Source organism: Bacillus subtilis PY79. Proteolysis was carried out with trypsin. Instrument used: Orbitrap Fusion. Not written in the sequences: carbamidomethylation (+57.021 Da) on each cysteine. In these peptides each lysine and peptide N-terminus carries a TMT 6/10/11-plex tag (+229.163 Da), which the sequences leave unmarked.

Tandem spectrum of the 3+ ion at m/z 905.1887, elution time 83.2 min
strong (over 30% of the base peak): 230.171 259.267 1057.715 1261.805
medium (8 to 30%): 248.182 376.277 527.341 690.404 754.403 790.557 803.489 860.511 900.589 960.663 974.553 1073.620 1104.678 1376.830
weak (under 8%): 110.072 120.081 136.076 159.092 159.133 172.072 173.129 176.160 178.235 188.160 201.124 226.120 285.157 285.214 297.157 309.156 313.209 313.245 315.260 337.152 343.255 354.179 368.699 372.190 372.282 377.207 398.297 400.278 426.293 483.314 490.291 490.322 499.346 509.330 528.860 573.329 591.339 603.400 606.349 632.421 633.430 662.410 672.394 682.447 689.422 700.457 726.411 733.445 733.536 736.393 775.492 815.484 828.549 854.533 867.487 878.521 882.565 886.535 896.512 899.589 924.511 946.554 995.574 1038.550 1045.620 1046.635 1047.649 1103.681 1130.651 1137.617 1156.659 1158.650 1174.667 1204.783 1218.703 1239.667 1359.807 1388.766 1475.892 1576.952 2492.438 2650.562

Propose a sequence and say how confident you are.
M[Oxidation]LTYIGNVTVN[Deamidated]GFPGIGKK (confidence 99%)

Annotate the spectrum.
120.081: immonium F
136.076: immonium Y
230.171: tag ion
285.157: internal IGN
372.190: internal GNVT
376.277: y1
377.207: b1
426.293: b2-CH4SO
490.291: b2
527.341: b3-CH4SO
573.329: b3-H2O
591.339: b3
682.447: internal PGIGK
690.404: b4-CH4SO
726.411: a4
733.536: y2
736.393: b4-H2O
754.403: b4
790.557: y3
803.489: b5-CH4SO
860.511: b6-CH4SO
867.487: b5
886.535: y13-H2O^2+
896.512: a6
924.511: b6
960.663: y5
974.553: b7-CH4SO
1038.550: b7
1057.715: y6
1073.620: b8-CH4SO
1137.617: b8
1174.667: b9-CH4SO
1204.783: y7
1261.805: y8
1359.807: y9-NH3
1376.830: y9
1388.766: b11-CH4SO
1475.892: y10
1576.952: y11

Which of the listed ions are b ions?
b1, b2, b3, b4, b5, b6, b7 and b8.

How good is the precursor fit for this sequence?
Compared with the calculated m/z (905.1904), the error amounts to -1.9 ppm.

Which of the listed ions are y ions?
y1, y2, y3, y5, y6, y7, y8, y9, y10 and y11.

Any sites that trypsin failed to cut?
Missed sites: 1, after K18.